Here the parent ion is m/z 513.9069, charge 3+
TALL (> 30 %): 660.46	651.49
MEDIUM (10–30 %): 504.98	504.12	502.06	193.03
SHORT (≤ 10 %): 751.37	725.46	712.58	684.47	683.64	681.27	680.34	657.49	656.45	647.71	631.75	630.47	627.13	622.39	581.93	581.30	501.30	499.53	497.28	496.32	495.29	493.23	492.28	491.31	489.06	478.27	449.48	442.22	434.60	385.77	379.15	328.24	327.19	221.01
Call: GYGTYDLSEEHLR (confident)
Modifications: none | Error: -0.8 ppm | Explained intensity: 53% | Bonds covered: 4 of 12 | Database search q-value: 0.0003 | Species: Clostridioides difficile | Residues the ladder does not order: G3-T4, Y5-D6, L7-R13
Annotation: 193.03 = a_2; 221.01 = b_2; 379.15 = b_4; 442.22 = y_7(2+); 495.29 = y_12(3+); 581.30 = y_9(2+); 651.49 = y_11-18(2+); 660.46 = y_11(2+)

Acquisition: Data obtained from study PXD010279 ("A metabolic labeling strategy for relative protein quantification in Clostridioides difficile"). Organism(s): Clostridioides difficile 630. Recorded for this sample: strain: 630Δerm; material: cells; extract: cytosolic protein fraction; medium: brain heart infusion (BHI) complex medium; time: late exponential phase; internal standard: 15N-labelled cells grown on 15N-CDCM. Digestion protease: trypsin. Fragmentation: CID; instrument: LTQ Orbitrap Velos. Fragments were measured at unit resolution, so match them within 0.5 m/z.